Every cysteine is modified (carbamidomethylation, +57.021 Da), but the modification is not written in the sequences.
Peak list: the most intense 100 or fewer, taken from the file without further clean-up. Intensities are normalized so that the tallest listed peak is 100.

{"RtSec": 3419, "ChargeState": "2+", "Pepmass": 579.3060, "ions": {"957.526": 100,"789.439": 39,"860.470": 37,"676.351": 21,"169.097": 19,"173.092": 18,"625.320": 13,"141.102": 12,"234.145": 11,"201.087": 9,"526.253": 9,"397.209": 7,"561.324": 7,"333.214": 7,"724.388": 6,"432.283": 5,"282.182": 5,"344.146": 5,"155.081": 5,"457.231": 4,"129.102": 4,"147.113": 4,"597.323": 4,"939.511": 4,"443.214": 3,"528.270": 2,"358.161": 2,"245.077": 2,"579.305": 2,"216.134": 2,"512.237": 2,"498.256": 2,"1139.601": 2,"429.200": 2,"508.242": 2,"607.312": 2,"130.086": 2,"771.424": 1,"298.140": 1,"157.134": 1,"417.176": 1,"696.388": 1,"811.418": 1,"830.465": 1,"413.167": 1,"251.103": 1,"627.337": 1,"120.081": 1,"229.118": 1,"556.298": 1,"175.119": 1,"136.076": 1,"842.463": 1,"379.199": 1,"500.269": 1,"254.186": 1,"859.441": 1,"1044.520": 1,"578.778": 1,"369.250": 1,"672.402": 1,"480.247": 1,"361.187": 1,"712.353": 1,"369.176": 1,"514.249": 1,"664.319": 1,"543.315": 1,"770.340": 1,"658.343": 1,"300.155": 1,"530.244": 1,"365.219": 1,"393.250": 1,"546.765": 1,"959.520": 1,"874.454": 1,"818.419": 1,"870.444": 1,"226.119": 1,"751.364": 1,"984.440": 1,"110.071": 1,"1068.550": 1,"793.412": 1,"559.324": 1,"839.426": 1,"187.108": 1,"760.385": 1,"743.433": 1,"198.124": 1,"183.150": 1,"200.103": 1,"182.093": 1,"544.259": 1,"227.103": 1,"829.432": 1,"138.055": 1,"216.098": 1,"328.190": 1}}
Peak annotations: y1 at 147.11; y2 at 234.15; y3 at 333.21; y4 at 432.28; y5 at 561.32; y6 at 676.35; y7 at 789.44; y8 at 860.47; y9 at 957.53; b2 at 201.09; b3 at 298.14; b4 at 369.18; y1-18 at 129.10; y1-17 at 130.09; y2-18 at 216.13; y5-18 at 543.32; y6-18 at 658.34; y7-18 at 771.42; y8-18 at 842.46; y9-18 at 939.51; y10-18 at 1068.55; a2 at 173.09; precursor^2+ at 579.31; internal PA-28 at 141.10; internal PA at 169.10; internal VS at 187.11; internal EP at 227.10; internal ID at 229.12; internal DE at 245.08; internal PAI at 282.18; internal AID at 300.16; internal EVV at 328.19; internal DEV at 344.15; internal IDE at 358.16; internal PAID at 397.21; internal AIDE at 429.20; internal DEVV at 443.21; internal IDEV at 457.23; internal PAIDE at 526.25; internal PAIDEV at 625.32
Sequence: AEPAIDEVVSK [confident, 99%]
Modifications: none
Precursor error: -0.1 ppm
Explained intensity: 85%
Backbone bonds with an ion: 9 of 10
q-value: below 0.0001
Precursor neutral mass: 1156.597 Da

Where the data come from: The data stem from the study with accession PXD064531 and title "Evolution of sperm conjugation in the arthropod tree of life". Experimental condition: organism: Cuerna striata; material: spermatostyles (pooled from several males); extract: SDS-PAGE gel slice, in-gel tryptic digest; fraction: gel slice 4. Peptides were produced with trypsin as the protease. The instrument was Orbitrap Fusion Lumos.